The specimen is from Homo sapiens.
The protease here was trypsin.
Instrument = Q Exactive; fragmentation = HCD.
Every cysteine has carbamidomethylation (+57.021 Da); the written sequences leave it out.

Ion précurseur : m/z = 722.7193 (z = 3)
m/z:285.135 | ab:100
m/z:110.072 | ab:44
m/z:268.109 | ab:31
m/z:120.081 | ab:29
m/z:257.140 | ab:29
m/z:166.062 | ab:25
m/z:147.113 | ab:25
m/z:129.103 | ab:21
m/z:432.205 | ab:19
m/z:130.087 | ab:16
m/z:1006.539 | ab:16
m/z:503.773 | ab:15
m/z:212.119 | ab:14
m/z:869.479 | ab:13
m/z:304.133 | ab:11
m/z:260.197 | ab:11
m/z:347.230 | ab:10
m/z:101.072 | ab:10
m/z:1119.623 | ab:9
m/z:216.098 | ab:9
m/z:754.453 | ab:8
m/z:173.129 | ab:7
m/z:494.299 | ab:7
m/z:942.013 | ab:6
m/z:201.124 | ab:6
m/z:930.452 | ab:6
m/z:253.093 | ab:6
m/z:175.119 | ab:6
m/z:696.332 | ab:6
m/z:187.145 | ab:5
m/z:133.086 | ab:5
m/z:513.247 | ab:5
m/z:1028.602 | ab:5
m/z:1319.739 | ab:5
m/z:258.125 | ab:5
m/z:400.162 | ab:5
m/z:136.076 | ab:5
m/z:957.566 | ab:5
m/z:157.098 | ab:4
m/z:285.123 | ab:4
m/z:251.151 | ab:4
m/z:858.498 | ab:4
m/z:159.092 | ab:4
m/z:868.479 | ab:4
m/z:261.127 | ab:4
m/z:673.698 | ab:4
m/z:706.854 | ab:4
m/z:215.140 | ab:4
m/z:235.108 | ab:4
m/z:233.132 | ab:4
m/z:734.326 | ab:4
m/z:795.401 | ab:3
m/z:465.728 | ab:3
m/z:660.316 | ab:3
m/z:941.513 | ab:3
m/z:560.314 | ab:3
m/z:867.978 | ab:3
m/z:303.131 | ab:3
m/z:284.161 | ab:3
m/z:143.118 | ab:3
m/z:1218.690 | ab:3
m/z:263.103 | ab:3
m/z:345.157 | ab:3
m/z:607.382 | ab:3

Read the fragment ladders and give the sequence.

With a charge of 3+, the precursor at m/z 722.7193 amounts to 2165.136 Da as a neutral molecule.

y series | from C-terminus | start H2O + H+ (19.018):
y1 147.113: +128.095 = K
y2 260.197: +113.084 = L/I
y3 347.230: +87.033 = S
y4 494.299: +147.069 = F
y5 607.382: +113.083 = L/I
y6 754.453: +147.071 = F
y7 869.479: +115.026 = D
y8 1006.539: +137.060 = H
y9 1119.623: +113.084 = L/I
y10 1218.690: +99.067 = V
y11 1319.739: +101.049 = T
The last y ion falls 846.40 short of MH+, which corresponds to a stretch of undetermined residues

For the b series, read from the N-terminus and start from a proton (1.007):
b2 285.135: +284.128 = a gap (could be F + H, in either order)
b3 432.205: +147.070 = F
b 734.326: +302.121 = a stretch of undetermined residues

b 734.326 plus y 1319.739 differs from the neutral mass plus two protons by 113.09 = L/I

These singly charged ions give only part of the sequence: [284.128 Da]F[302.121 Da]LTVLHDFLFSLK. Leu and Ile weigh the same, so both are written L.

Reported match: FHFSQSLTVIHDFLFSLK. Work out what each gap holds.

FH weighs 284.127, for the gap of 284.128.
SQS weighs 302.123, for the gap of 302.121.
Total: 2165.131 Da calculated, 2165.136 Da from the precursor.

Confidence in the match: confident
Fragment assignments: 147.113 = y(1)+, 260.197 = y(2)+, 347.230 = y(3)+, 494.299 = y(4)+, 607.382 = y(5)+, 754.453 = y(6)+, 869.479 = y(7)+, 1006.539 = y(8)+, 503.773 = y(8)++, 1119.623 = y(9)+, 560.314 = y(9)++, 1218.690 = y(10)+, 1319.739 = y(11)+, 867.978 = y(15)++, 941.513 = y(16)++, 673.698 = y(17)+++, 285.135 = b(2)+, 432.205 = b(3)+, 734.326 = b(6)+, 706.854 = b(12)++, 129.103 = y(1)-H2O+, 130.087 = y(1)-NH3+, 930.452 = b(8)-H2O+, 465.728 = b(8)-H2O++, 257.140 = a(2)+, 173.129 = internal-SL-CO, 187.145 = internal-LT-CO, 201.124 = internal-SL, 215.140 = internal-LT, 216.098 = internal-SQ, 235.108 = internal-FS, 251.151 = internal-IH, 253.093 = internal-HD, 263.103 = internal-DF, 285.123 = internal-SQS-H2O, 303.131 = internal-SQS, 400.162 = internal-HDF, 513.247 = internal-IHDF, 101.072 = immonium Q, 110.072 = immonium H, 120.081 = immonium F, 868.479 = y(15)++ isotope, 942.013 = y(16)++ isotope